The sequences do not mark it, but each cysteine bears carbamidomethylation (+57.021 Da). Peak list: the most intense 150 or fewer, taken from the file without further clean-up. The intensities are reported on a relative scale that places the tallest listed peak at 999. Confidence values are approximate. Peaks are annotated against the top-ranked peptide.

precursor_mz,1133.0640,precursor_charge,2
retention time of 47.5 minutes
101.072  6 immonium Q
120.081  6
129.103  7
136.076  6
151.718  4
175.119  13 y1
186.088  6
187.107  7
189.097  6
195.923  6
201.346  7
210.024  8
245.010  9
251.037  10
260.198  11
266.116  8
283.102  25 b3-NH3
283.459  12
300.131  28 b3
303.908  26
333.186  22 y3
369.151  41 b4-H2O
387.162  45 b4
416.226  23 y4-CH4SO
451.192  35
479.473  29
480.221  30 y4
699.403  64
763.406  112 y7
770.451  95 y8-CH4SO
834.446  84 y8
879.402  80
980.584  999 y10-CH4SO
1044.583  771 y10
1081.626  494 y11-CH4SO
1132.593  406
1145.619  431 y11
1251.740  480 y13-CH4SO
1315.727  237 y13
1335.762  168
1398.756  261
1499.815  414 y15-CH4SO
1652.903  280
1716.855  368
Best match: NGQSVDTTM(ox)GLTPLAGLIM(ox)GTR 90%
Formula: C93H161N27O34S2; Share of listed intensity explained: 70%; Bond coverage: 10 of 21; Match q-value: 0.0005; Observed mass: 2264.113 Da; Residues the ladder does not order: N1-Q3, V5-M9, G10-L11, P13-L14, G16-I18, G20-T21

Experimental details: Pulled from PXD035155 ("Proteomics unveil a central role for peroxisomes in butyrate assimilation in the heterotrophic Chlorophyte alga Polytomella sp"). The biological material was derived from Polytomella sp. SAG 198.80. Protease used: trypsin. Mass spectrometer: Q Exactive HF.